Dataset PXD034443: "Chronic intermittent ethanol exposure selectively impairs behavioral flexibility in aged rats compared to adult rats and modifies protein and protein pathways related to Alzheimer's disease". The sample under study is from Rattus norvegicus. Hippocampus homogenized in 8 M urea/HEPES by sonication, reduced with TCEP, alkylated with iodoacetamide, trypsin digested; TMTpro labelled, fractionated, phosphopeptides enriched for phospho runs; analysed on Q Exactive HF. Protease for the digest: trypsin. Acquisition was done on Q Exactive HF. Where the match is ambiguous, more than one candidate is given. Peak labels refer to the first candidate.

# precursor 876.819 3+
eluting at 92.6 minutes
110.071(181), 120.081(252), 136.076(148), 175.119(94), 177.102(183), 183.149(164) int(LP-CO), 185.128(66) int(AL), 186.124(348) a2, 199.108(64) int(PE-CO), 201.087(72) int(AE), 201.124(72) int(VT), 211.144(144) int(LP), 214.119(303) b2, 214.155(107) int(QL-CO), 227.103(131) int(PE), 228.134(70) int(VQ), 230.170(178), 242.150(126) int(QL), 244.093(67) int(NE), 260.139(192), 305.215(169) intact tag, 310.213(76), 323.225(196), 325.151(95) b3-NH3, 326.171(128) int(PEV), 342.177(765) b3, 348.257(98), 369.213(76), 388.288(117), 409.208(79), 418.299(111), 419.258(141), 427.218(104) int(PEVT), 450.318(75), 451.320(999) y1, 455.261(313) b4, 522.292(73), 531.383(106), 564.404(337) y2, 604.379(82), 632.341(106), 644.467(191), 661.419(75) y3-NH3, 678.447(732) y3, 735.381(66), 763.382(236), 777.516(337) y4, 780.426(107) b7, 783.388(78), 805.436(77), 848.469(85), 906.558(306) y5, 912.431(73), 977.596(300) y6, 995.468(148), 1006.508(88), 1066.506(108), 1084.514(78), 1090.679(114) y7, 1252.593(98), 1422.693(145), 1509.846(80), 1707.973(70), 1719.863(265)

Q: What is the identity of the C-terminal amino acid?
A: Lysine (K).

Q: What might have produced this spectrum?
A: NVQLPEVTINEETALAEVNLK[+304.2071]
Confidence: 0.99

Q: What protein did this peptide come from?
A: Exosome complex component RRP43 (Exosc8, A6JVC8), residues 162 to 182 (shared; other genes: 1).